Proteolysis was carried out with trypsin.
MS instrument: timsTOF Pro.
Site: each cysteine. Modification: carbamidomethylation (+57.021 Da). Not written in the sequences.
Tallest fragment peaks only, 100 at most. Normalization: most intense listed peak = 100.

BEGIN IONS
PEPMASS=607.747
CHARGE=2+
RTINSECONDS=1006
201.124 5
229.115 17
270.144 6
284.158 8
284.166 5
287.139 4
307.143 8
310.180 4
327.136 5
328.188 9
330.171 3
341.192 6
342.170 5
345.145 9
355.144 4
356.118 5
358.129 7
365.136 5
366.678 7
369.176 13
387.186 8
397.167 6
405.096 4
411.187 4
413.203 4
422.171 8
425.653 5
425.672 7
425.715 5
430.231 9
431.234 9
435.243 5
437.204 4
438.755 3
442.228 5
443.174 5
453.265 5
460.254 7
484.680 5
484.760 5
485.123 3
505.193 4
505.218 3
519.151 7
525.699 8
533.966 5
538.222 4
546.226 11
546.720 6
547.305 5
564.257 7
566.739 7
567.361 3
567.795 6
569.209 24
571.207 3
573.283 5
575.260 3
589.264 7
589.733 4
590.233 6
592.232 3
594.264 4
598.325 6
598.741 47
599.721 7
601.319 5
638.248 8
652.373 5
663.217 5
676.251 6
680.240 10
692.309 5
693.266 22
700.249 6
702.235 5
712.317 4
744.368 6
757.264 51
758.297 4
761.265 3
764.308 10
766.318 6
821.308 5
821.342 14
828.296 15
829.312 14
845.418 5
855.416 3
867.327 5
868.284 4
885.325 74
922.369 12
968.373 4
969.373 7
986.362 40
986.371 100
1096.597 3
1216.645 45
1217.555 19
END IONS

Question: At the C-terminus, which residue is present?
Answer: Lysine (K).

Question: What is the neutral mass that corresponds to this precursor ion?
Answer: The neutral mass is 1213.479 Da, from (m/z − 1.00728) × 2.

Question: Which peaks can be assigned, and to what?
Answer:
201.124 → a2
229.115 → b2
307.143 → y2
330.171 → b3
369.176 → b4-18
387.186 → b4
422.171 → y3
443.174 → y8^2
484.680 → y9-18^2
569.209 → y4
598.741 → p-18^2
693.266 → y6-64
700.249 → y5
757.264 → y6
764.308 → y7-64
828.296 → y7
867.327 → y8-18
868.284 → y8-17
885.325 → y8
922.369 → y9-64
968.373 → y9-18
986.371 → y9

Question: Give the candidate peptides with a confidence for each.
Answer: DLTGAGMM(ox)DCK (confidence 95%)

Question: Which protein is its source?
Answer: Elongation factor Ts (tsf, Q57CX8), residues 13 to 23.

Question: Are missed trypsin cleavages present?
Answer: No site was missed.

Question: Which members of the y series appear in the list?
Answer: y2, y3, y4, y5, y6, y7, y8 and y9.

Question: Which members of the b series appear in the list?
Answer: b2, b3 and b4.